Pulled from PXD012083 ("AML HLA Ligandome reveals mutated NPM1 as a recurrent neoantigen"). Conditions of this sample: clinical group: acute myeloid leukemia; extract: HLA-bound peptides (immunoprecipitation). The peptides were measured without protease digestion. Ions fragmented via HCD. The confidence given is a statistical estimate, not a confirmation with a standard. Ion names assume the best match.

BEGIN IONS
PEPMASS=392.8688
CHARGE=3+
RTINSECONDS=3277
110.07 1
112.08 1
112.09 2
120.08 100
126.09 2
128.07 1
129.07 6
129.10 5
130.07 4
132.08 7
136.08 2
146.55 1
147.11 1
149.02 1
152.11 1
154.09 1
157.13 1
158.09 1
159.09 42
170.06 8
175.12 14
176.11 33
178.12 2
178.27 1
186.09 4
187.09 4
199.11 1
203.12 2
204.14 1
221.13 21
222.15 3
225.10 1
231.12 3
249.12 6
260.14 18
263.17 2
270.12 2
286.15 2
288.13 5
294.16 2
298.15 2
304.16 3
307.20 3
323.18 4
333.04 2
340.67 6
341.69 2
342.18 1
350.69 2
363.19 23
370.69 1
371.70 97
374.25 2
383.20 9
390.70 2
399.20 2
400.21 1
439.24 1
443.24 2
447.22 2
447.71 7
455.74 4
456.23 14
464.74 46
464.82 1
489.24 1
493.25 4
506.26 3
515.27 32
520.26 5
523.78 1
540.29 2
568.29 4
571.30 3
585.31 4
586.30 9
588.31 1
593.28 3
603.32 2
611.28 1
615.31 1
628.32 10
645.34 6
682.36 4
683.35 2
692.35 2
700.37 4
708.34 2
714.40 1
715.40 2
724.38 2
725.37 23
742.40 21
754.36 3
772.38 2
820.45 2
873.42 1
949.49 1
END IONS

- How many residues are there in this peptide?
  9 residues in total.

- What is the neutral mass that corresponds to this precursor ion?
  A neutral mass of 1175.585 Da follows from (m/z − 1.00728) × 3.

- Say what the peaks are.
  y1 (175.12); y2 (304.16); y5 (645.34); y5^2 (323.18); y6 (742.40); y6^2 (371.70); y7^2 (464.74); y8^2 (515.27); b2 (249.12); y1-17 (158.09); y2-18 (286.15); y3-17 (443.24); y4-17 (571.30); y5-17 (628.32); y6-18 (724.38); y6-17 (725.37); y6-17^2 (363.19); y7-18^2 (455.74); y7-17^2 (456.23); y8-18^2 (506.26); b2-18 (231.12); a2 (221.13); int(TW-28) (260.14); int(TW-18) (270.12); int(TW) (288.13); int(PGQR) (439.24); int(PGQRE) (568.29); R-17 immonium (112.09); F immonium (120.08); W immonium (159.09)

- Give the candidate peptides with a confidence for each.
  FTWPGQRER, high